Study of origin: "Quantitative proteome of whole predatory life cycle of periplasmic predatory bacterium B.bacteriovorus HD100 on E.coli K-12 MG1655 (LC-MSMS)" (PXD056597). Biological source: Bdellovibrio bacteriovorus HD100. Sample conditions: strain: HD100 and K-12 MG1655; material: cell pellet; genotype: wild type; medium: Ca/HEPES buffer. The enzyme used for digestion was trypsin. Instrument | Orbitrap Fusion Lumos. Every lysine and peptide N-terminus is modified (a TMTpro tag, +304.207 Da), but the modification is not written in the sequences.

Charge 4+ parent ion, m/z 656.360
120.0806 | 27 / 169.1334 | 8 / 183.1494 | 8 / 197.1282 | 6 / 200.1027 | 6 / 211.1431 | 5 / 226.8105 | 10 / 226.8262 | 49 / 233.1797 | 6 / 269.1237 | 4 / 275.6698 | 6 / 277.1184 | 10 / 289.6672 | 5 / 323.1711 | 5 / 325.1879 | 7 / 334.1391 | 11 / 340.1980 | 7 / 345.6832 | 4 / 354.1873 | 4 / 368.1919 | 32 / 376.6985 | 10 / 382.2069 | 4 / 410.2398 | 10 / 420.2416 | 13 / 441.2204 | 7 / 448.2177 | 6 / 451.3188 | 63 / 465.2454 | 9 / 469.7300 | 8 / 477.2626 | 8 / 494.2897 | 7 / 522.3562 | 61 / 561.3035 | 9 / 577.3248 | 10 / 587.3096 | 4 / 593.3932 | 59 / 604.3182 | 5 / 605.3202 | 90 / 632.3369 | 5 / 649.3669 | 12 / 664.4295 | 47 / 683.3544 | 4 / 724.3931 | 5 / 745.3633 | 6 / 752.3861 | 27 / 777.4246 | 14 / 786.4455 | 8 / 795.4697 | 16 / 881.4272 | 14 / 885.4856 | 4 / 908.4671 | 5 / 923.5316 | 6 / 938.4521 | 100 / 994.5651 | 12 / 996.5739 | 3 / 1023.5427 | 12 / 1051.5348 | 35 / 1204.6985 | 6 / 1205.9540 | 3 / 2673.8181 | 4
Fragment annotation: {"b6": 938.4521, "b3": 605.3202, "y1": 451.3188, "y2": 522.3562, "y3": 593.3932, "y4": 664.4295, "b7": 1051.5348, "internal PVGN": 368.1919, "b4": 752.3861, "imm(F)": 120.0806, "y5": 795.4697, "b5": 881.4272, "b1": 420.2416, "a7": 1023.5427, "y7": 994.5651, "internal FEG": 334.1391, "a3": 577.3248, "internal FE": 277.1184, "internal PIAQ": 410.2398, "internal PVGNP": 465.2454, "y13 2+": 786.4455, "internal PV-CO": 169.1334, "b2": 477.2626, "internal LP-CO": 183.1494, "internal NPI": 325.1879, "y6": 923.5316, "y9": 1204.6985, "internal PV": 197.1282, "internal AQ": 200.1027, "internal LP": 211.1431, "a4": 724.3931, "internal GNP": 269.1237, "internal GNPI": 382.2069, "b3-H2O": 587.3096}
Candidate peptides:
1) DGQFEGLPVGNPIAQMAAAK [99%]
Monoisotopic mass: 2621.4133 Da
Intensity explained: 78%
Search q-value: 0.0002
Organism: Bdellovibrio bacteriovorus